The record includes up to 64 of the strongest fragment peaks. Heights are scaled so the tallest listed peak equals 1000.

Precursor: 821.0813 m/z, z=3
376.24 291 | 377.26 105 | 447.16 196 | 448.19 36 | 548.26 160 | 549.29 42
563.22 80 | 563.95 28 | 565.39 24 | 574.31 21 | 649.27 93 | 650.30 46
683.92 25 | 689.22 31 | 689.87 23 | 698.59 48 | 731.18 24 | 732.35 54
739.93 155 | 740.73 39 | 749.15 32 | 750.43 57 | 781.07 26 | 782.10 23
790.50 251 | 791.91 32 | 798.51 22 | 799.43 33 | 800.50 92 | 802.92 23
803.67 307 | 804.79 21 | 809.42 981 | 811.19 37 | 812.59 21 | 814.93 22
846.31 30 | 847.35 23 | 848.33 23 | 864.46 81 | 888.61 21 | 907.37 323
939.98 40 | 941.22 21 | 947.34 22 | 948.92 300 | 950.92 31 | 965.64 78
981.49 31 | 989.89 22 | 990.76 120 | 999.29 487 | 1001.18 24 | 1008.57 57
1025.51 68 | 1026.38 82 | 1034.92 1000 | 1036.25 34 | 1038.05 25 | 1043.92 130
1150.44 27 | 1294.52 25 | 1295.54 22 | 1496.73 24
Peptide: [TMT6plex]-FSVPDSESSETTTNTTTAK[TMT6plex] (secure)
PTMs: a TMT 6/10/11-plex tag on the N-terminus and a TMT 6/10/11-plex tag on K19 | Calculated monoisotopic mass: 2460.2273 Da | Precursor error: -2.1 ppm | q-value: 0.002 | Source protein: Protein phosphatase 1 regulatory subunit 12B (PPP1R12B, O60237) | Residues whose order the peaks leave open: F1-V3, P4-S6, E7-E10
Interpreted peaks:
ion	m/z
y(1)	376.24
y(2)	447.16
y(2)+i	448.19
y(3)	548.26
y(3)+i	549.29
b(3)	563.22
y(4) or y(10)^2	649.27
y(5)-H2O	732.35
b(12)-H2O^2	739.93
y(5)	750.43
b(13)-H2O^2	790.50
b(13)^2	799.43
y(13)^2	800.50
y(6)	864.46
b(15)^2	907.37
y(7)	965.64
y(17)-H2O^2 or y(17)-NH3^2	990.76
y(17)^2 or b(17)-H2O^2	999.29
b(18)^2	1043.92
b(10)	1294.52
b(10)+i	1295.54
b(12)	1496.73

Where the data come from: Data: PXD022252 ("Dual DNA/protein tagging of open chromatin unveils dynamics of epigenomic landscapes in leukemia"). Taxonomy: Homo sapiens. Conditions of this sample: material: nuclear lysate; extract: streptavidin enrichment of biotin-tagged chromatin proteins. Digest: trypsin. Which instrument and fragmentation? LTQ Orbitrap and CID. The fragment scans are low resolution (about ±0.5 m/z).